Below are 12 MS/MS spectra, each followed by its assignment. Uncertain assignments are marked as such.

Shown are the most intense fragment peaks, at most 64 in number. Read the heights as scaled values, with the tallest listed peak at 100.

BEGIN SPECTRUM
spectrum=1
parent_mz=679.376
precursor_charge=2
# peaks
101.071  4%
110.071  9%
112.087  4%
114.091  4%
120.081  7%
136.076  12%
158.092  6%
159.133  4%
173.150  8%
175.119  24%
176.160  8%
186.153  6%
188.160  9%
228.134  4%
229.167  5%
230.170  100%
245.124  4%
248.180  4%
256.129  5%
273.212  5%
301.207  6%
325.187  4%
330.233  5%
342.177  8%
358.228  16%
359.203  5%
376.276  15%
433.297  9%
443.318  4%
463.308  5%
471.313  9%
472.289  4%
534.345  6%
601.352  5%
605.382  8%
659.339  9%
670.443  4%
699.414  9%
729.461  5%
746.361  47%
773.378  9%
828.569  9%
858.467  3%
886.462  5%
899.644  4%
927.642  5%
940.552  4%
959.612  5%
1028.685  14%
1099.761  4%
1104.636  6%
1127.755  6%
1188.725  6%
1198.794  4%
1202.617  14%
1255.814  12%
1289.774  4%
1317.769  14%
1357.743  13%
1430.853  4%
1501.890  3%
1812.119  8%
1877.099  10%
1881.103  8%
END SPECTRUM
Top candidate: (+229.16)-WQN(+0.98)NLLPSR
Confidence: 0.60
Close rivals: (+229.16)-WQ(+0.98)NNLLPSR (0.15)
The peaks do not settle the modification site.
Matched peaks (best match): 101.071 immonium Q | 112.087 immonium R-NH3 | 158.092 y1-NH3 | 175.119 y1 | 228.134 y4-NH3++ | 230.170 whole tag | 245.124 y2-NH3 | 342.177 y3-NH3 | 359.203 y3 | 472.289 y4 | 659.339 b3 | 699.414 y6 | 773.378 b4 | 858.467 a5 | 886.462 b5 | 1357.743 parent

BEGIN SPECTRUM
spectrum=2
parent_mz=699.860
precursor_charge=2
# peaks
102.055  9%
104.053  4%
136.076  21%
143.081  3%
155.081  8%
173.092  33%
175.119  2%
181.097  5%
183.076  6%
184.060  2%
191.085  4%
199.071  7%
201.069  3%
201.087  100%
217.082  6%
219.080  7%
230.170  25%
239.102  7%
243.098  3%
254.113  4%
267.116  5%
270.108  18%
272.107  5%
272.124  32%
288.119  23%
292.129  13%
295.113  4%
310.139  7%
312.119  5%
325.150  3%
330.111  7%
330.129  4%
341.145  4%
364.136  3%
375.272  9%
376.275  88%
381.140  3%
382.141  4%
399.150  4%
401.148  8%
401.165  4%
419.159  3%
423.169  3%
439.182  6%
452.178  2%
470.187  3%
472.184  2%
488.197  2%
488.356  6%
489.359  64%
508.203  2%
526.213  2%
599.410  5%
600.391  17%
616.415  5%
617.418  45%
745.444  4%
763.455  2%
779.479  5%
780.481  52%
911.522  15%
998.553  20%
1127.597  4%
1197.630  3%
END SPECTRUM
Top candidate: AEAESMYQIK(+229.16)
Confidence: 0.99
Close rivals: n/a
Modified residues: a TMT 6/10/11-plex tag on K10
Formula: C58[13C]4H100N13[15N]O20S
Bonds covered: 8 of 9
Matched peaks: 102.055 immonium E | 104.053 immonium M | 136.076 immonium Y | 173.092 a2 | 183.076 b2-H2O | 191.085 SM-CO internal | 199.071 ES-H2O internal | 201.069 SM-H2O internal | 201.087 b2 | 217.082 ES internal | 219.080 SM internal | 230.170 whole tag | 254.113 b3-H2O | 267.116 MY-CO internal | 270.108 AES-H2O internal | 272.124 b3 | 288.119 AES internal | 292.129 YQ internal | 295.113 MY internal | 312.119 EAE-H2O internal | 330.129 EAE internal | 376.275 y1 | 382.141 SMY internal | 401.165 b4 | 419.159 AESM internal | 423.169 MYQ internal | 470.187 b5-H2O | 488.197 b5 | 489.359 y2 | 599.410 y3-H2O | 600.391 y3-NH3 | 617.418 y3 | 763.455 y4-NH3 | 780.481 y4 | 911.522 y5 | 998.553 y6 | 1127.597 y7

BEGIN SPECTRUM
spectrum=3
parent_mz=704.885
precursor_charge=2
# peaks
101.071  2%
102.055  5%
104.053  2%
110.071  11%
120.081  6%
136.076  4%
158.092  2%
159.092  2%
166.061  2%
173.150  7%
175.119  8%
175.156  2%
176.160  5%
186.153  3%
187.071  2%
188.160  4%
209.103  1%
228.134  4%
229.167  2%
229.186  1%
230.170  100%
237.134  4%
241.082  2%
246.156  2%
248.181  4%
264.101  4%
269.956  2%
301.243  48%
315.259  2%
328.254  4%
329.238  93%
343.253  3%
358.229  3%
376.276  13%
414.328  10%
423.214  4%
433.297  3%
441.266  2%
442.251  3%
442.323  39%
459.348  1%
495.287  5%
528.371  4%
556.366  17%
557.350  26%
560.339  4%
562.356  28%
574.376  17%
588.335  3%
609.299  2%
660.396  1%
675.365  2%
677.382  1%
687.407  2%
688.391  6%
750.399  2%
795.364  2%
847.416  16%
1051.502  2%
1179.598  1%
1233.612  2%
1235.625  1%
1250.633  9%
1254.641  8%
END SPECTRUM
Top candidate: (+229.16)-PNFSGN(+0.98)WK(+229.16)
Confidence: 0.85
Close rivals: n/a
Modified residues: a TMT 6/10/11-plex tag on the N-terminus, deamidation on N6 and a TMT 6/10/11-plex tag on K8
Formula: C60[13C]8H99N13[15N]2O17
Bonds covered: 6 of 7
Matched peaks: 120.081 immonium F | 159.092 immonium W | 230.170 whole tag | 376.276 y1 | 441.266 b2 | 560.339 a3 | 562.356 y2 | 588.335 b3 | 675.365 b4 | 677.382 y3 | 847.416 b6

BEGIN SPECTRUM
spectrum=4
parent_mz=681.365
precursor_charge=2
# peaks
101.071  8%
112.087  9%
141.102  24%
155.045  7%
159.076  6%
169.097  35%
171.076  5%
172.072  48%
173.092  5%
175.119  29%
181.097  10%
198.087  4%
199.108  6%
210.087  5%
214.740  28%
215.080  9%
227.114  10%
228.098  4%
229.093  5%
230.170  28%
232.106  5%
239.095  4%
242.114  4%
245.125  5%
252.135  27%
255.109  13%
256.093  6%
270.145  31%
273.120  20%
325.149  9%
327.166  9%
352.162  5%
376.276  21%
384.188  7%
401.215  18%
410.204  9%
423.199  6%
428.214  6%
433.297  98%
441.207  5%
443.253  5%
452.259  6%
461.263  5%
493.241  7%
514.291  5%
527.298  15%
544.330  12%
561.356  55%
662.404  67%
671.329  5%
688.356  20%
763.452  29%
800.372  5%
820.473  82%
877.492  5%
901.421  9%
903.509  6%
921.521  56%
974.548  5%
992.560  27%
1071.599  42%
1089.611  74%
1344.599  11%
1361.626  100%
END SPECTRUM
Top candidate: GNTPATGTTQGK(+229.16)
Confidence: 0.99
Close rivals: n/a
Modified residues: a TMT 6/10/11-plex tag on K12
Formula: C53[13C]4H97N16[15N]O21
Bonds covered: 10 of 11
Matched peaks: 101.071 immonium Q | 141.102 PA-CO internal | 155.045 b2-NH3 | 159.076 TG internal | 169.097 PA internal | 172.072 b2 | 173.092 AT internal | 181.097 TP-H2O internal | 199.108 TP internal | 230.170 whole tag | 245.125 a3 | 252.135 TPA-H2O internal | 255.109 b3-H2O | 256.093 b3-NH3 | 270.145 TPA internal | 273.120 b3 | 327.166 PATG internal | 352.162 b4-H2O | 376.276 y1 | 384.188 NTPA internal | 423.199 b5-H2O | 428.214 PATGT internal | 433.297 y2 | 441.207 b5 | 452.259 y7-H2O++ | 461.263 y7++ | 544.330 y3-NH3 | 561.356 y3 | 662.404 y4 | 763.452 y5 | 820.473 y6 | 903.509 y7-H2O | 921.521 y7 | 974.548 y8-H2O | 992.560 y8 | 1071.599 y9-H2O | 1089.611 y9

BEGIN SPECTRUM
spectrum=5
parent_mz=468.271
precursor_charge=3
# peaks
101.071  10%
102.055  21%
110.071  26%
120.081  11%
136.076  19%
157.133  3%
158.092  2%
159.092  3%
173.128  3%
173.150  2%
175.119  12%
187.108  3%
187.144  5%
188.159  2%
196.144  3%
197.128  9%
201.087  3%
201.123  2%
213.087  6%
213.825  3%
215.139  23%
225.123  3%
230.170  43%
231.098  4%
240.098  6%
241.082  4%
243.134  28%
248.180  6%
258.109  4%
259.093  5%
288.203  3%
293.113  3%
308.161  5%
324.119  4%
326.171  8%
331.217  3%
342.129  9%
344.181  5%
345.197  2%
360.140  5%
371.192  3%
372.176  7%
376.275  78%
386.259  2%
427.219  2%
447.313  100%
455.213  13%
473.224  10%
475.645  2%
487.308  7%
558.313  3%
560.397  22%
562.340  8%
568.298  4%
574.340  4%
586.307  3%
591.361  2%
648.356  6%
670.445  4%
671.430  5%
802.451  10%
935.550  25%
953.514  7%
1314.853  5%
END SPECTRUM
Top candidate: LEETLEQLAK(+229.16)
Confidence: 0.90
Close rivals: LEETIEQLAK(+229.16) (0.10)
Leucine and isoleucine cannot be told apart here.
Modified residues: a TMT 6/10/11-plex tag on K10
Formula: C59[13C]4H108N13[15N]O21
Bonds covered: 7 of 9
Matched peaks (best match): 101.071 immonium Q | 102.055 immonium E | 213.087 ET-H2O internal | 215.139 a2 | 225.123 b2-H2O | 230.170 whole tag | 231.098 ET internal | 240.098 EQ-H2O internal | 241.082 EE-H2O internal | 243.134 b2 | 258.109 EQ internal | 259.093 EE internal | 342.129 EET-H2O internal | 344.181 a3 | 360.140 EET internal | 371.192 LEQ internal | 372.176 b3 | 376.275 y1 | 447.313 y2 | 455.213 b4-H2O | 473.224 b4 | 558.313 a5 | 560.397 y3 | 568.298 b5-H2O | 586.307 b5 | 670.445 y4-H2O | 671.430 y4-NH3

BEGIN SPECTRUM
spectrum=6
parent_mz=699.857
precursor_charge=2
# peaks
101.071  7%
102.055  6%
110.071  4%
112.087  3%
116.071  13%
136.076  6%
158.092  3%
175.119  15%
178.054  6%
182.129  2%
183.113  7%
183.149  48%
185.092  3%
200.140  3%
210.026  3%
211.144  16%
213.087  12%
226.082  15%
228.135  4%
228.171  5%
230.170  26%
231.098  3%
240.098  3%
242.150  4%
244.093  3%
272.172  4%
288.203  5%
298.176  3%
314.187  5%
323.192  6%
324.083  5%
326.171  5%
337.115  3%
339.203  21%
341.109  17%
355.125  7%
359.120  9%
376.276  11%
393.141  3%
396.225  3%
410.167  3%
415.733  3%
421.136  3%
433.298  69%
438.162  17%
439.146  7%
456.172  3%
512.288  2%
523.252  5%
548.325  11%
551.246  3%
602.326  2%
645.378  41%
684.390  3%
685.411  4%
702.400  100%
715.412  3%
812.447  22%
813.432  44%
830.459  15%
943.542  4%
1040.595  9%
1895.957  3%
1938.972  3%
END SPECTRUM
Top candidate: ENDPIQGPDGK(+229.16)
Confidence: 0.99
Close rivals: n/a
Modified residues: a TMT 6/10/11-plex tag on K11
Formula: C56[13C]4H96N15[15N]O22
Bonds covered: 9 of 10
Matched peaks: 101.071 immonium Q | 102.055 a1 | 183.149 PI-CO internal | 185.092 DP-CO internal | 211.144 PI internal | 213.087 DP internal | 226.082 b2-H2O | 230.170 whole tag | 242.150 IQ internal | 244.093 b2 | 326.171 DPI internal | 339.203 PIQ internal | 341.109 b3-H2O | 359.120 b3 | 376.276 y1 | 396.225 PIQG internal | 415.733 y6++ | 433.298 y2 | 438.162 b4-H2O | 439.146 b4-NH3 | 456.172 b4 | 512.288 y8-NH3++ | 548.325 y3 | 551.246 b5-H2O | 645.378 y4 | 684.390 y5-H2O | 702.400 y5 | 812.447 y6-H2O | 813.432 y6-NH3 | 830.459 y6 | 943.542 y7 | 1040.595 y8

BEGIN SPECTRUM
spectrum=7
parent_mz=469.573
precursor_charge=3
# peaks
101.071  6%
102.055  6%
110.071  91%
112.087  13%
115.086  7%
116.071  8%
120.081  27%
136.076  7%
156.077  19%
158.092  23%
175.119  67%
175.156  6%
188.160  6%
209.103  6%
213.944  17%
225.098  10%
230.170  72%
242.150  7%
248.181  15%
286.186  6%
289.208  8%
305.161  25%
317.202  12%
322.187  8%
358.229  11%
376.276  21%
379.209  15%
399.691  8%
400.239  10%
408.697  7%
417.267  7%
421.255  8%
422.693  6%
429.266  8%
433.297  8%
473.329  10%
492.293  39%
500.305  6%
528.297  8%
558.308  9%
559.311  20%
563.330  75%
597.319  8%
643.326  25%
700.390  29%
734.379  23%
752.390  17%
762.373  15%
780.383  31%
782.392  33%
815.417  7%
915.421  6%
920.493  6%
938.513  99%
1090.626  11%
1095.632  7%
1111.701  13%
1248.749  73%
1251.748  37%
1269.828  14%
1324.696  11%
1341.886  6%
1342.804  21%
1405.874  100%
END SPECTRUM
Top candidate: (+229.16)-SM(+15.99)QN(+0.98)HAAVFR
Confidence: 0.95
Close rivals: n/a
Modified residues: a TMT 6/10/11-plex tag on the N-terminus, oxidation on M2 and deamidation on N4
Formula: C57[13C]4H96N17[15N]O18S
Bonds covered: 8 of 9
Matched peaks: 101.071 immonium Q | 110.071 immonium H | 112.087 immonium R-NH3 | 120.081 immonium F | 158.092 y1-NH3 | 175.119 y1 | 230.170 whole tag | 242.150 AAV internal | 289.208 a1 | 305.161 y2-NH3 | 317.202 b1 | 322.187 y2 | 379.209 HAAV internal | 400.239 b2-CH4SO | 421.255 y3 | 422.693 b5++ | 492.293 y4 | 528.297 b3-CH4SO | 563.330 y5 | 643.326 b4-CH4SO | 700.390 y6 | 780.383 b5-CH4SO | 815.417 y7 | 915.421 b6

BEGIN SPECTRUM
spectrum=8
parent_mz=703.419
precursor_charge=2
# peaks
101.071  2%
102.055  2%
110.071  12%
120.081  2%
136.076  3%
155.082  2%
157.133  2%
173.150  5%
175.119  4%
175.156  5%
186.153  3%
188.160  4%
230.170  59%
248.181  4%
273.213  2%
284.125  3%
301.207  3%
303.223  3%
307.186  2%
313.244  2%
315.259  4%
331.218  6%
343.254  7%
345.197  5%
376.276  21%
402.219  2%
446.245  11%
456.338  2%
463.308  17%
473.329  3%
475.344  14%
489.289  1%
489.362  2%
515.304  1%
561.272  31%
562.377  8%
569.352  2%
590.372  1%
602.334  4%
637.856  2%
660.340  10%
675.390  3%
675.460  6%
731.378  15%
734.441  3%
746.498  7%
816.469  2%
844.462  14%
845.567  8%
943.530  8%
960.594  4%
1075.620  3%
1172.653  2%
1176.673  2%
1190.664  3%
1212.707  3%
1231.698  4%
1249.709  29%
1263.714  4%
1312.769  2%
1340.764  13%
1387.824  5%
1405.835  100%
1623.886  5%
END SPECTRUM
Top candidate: (+229.16)-TDDVALVSK(+229.16)
Confidence: 0.99
Close rivals: n/a
Modified residues: a TMT 6/10/11-plex tag on the N-terminus and a TMT 6/10/11-plex tag on K9
Formula: C56[13C]8H110N12[15N]2O20
Bonds covered: 8 of 8
Specificity: one end was not made by the enzyme
Matched peaks: 230.170 whole tag | 303.223 a1 | 331.218 b1 | 376.276 y1 | 446.245 b2 | 463.308 y2 | 561.272 b3 | 562.377 y3 | 660.340 b4 | 675.460 y4 | 731.378 b5 | 746.498 y5 | 816.469 a6 | 844.462 b6 | 845.567 y6 | 943.530 b7 | 960.594 y7 | 1075.620 y8 | 1405.835 parent

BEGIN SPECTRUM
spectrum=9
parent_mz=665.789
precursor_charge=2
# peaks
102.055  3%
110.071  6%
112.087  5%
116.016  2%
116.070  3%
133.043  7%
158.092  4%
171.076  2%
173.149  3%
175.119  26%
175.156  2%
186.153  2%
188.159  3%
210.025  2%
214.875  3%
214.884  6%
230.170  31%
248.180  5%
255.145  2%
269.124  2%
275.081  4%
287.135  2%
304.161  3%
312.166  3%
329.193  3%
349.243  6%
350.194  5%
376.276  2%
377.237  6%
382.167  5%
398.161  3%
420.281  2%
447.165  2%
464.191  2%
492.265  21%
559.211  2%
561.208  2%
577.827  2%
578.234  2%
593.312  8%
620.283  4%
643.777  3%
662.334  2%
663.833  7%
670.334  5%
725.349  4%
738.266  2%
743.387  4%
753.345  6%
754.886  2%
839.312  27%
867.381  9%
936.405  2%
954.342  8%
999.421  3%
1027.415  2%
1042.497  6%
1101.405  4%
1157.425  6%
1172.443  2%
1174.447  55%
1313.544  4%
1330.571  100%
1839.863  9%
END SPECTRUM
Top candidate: (+229.16)-FDTC(+57.02)NC(+57.02)ER
Confidence: 0.99
Close rivals: n/a
Modified residues: a TMT 6/10/11-plex tag on the N-terminus, carbamidomethylation on C4 and carbamidomethylation on C6
Formula: C50[13C]4H84N15[15N]O19S2
Bonds covered: 7 of 7
Specificity: one end was not made by the enzyme
Matched peaks: 102.055 immonium E | 112.087 immonium R-NH3 | 133.043 immonium C(cam) | 158.092 y1-NH3 | 175.119 y1 | 230.170 whole tag | 287.135 y2-NH3 | 304.161 y2 | 349.243 a1 | 377.237 b1 | 447.165 y3-NH3 | 464.191 y3 | 492.265 b2 | 561.208 y4-NH3 | 578.234 y4 | 593.312 b3 | 725.349 a4 | 738.266 y5 | 753.345 b4 | 839.312 y6 | 867.381 b5 | 954.342 y7 | 999.421 a6 | 1027.415 b6 | 1330.571 parent

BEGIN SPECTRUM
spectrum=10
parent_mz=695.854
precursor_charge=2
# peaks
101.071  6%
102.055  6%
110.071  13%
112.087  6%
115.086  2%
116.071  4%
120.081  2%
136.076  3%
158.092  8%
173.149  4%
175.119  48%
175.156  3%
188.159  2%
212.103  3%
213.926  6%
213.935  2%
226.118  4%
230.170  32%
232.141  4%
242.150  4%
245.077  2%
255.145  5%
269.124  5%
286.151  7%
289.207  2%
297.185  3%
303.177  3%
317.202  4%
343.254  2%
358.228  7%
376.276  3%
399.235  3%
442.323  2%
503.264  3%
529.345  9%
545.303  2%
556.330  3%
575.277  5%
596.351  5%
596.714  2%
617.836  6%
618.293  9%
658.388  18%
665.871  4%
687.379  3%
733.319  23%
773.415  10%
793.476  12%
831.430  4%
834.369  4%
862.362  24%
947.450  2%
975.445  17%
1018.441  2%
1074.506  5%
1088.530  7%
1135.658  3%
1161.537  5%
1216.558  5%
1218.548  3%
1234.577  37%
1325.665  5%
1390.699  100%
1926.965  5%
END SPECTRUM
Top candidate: (+229.16)-SGEDDELLQR
Confidence: 0.99
Close rivals: n/a
Modified residues: a TMT 6/10/11-plex tag on the N-terminus
Formula: C54[13C]4H96N15[15N]O23
Bonds covered: 8 of 9
Specificity: one end was not made by the enzyme
Matched peaks: 101.071 immonium Q | 102.055 immonium E | 112.087 immonium R-NH3 | 158.092 y1-NH3 | 175.119 y1 | 230.170 whole tag | 286.151 y2-NH3 | 289.207 a1 | 303.177 y2 | 317.202 b1 | 399.235 y3-NH3 | 503.264 b3 | 529.345 y4 | 618.293 b4 | 658.388 y5 | 733.319 b5 | 773.415 y6 | 834.369 a6 | 862.362 b6 | 947.450 a7 | 975.445 b7 | 1074.506 y9 | 1088.530 b8 | 1390.699 parent

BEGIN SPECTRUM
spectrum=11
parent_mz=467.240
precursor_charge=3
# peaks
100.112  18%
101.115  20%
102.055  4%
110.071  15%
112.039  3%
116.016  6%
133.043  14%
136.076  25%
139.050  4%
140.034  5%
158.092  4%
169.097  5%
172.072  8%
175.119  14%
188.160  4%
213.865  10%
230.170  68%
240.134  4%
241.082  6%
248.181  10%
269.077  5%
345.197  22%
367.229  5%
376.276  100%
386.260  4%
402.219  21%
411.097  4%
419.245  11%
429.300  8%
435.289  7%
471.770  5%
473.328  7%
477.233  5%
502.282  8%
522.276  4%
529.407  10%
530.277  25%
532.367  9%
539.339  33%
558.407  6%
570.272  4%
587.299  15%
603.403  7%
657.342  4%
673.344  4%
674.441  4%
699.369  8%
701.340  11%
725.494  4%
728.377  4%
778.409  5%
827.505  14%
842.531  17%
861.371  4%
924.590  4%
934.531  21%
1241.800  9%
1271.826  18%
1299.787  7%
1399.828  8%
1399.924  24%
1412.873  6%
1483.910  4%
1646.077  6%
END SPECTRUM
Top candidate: (+229.16)-N(+0.98)GQGNC(+57.02)YK(+229.16)
Confidence: 0.99
Close rivals: n/a
Modified residues: a TMT 6/10/11-plex tag on the N-terminus, deamidation on N1, carbamidomethylation on C6 and a TMT 6/10/11-plex tag on K8
Formula: C53[13C]8H96N14[15N]2O19S
Bonds covered: 7 of 7
Matched peaks: 133.043 immonium C(cam) | 136.076 immonium Y | 230.170 whole tag | 345.197 b1 | 376.276 y1 | 402.219 b2 | 502.282 a3 | 530.277 b3 | 539.339 y2 | 570.272 b4-NH3 | 587.299 b4 | 673.344 a5 | 699.369 y3 | 701.340 b5 | 861.371 b6

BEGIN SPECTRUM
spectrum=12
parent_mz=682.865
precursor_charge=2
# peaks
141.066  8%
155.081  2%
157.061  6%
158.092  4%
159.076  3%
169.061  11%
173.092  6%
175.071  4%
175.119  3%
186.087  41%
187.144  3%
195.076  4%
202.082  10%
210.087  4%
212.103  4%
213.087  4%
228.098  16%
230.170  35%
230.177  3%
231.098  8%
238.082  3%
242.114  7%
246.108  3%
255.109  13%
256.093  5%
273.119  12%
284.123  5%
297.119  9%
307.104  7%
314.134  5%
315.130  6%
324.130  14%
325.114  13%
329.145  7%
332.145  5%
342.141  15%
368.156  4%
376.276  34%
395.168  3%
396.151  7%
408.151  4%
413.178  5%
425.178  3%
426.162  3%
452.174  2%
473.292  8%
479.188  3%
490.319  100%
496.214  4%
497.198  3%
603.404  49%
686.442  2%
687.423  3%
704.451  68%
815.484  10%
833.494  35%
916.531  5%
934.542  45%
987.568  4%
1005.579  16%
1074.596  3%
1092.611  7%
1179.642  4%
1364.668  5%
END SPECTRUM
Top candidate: ANSSATETINK(+229.16)
Confidence: 0.99
Close rivals: n/a
Modified residues: a TMT 6/10/11-plex tag on K11
Formula: C53[13C]4H98N15[15N]O22
Bonds covered: 9 of 10
Matched peaks: 141.066 SA-H2O internal | 155.081 AT-H2O internal | 157.061 SS-H2O internal | 158.092 a2 | 159.076 SA internal | 169.061 b2-NH3 | 173.092 AT internal | 175.071 SS internal | 186.087 b2 | 202.082 NS internal | 213.087 TE-H2O internal | 228.098 SSA-H2O internal | 230.170 whole tag | 231.098 TE internal | 246.108 SSA internal | 255.109 b3-H2O | 256.093 b3-NH3 | 273.119 b3 | 314.134 TET-H2O internal | 332.145 TET internal | 342.141 b4-H2O | 376.276 y1 | 413.178 b5-H2O | 473.292 y2-NH3 | 490.319 y2 | 603.404 y3 | 686.442 y4-H2O | 687.423 y4-NH3 | 704.451 y4 | 815.484 y5-H2O | 833.494 y5 | 916.531 y6-H2O | 934.542 y6 | 987.568 y7-H2O | 1005.579 y7 | 1074.596 y8-H2O | 1092.611 y8 | 1179.642 y9

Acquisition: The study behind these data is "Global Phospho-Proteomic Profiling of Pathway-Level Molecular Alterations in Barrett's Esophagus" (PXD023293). Species of origin: Homo sapiens. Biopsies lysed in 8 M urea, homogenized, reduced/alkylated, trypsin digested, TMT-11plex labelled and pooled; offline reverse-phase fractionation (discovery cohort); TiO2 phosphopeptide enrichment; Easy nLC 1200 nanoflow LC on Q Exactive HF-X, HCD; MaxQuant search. The digestion used trypsin. Measured on Q Exactive HF-X. Fragment peaks have been charge-reduced to 1+ wherever their charge could be determined.